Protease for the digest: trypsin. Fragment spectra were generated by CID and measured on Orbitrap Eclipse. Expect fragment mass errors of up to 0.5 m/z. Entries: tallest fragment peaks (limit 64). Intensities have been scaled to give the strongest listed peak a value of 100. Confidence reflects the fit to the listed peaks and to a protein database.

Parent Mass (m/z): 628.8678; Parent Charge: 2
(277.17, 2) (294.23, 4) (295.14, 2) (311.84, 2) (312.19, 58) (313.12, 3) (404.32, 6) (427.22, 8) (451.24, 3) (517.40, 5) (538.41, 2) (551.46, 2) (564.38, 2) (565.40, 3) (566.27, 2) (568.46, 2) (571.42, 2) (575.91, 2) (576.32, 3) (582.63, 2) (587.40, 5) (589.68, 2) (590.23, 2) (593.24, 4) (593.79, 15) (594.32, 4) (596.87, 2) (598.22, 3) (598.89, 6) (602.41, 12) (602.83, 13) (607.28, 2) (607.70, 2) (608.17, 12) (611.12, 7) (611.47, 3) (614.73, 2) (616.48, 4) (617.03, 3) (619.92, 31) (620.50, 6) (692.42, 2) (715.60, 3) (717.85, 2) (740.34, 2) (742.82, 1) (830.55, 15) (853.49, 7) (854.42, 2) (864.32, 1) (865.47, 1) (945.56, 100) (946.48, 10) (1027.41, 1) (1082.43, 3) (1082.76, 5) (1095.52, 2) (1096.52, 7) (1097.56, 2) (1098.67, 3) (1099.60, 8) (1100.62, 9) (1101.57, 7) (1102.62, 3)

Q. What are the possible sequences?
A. [TMTpro]-VLVVDDHR (prob. 98%)

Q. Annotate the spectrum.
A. y2 = 312.19; y3 = 427.22; y7 = 853.49; b1 = 404.32; b2 = 517.40; b3 = 616.48; b4 = 715.60; b5 = 830.55; b6 = 945.56; b7 = 1082.76; y2-H2O = 294.23; p-H2O(2+) = 619.92; y7 iso1 = 854.42; b6 iso1 = 946.48

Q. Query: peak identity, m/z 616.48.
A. m/z: 616.48 | Ion: b3 | Description: the first 3 residues (VLV), charge 1+

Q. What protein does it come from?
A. Response regulator transcription factor (J4032_32850, A0ABY3WSJ1), residues 6 to 13; the same sequence is also encoded elsewhere (other genes: 1).

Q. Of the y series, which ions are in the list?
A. y2, y3 and y7.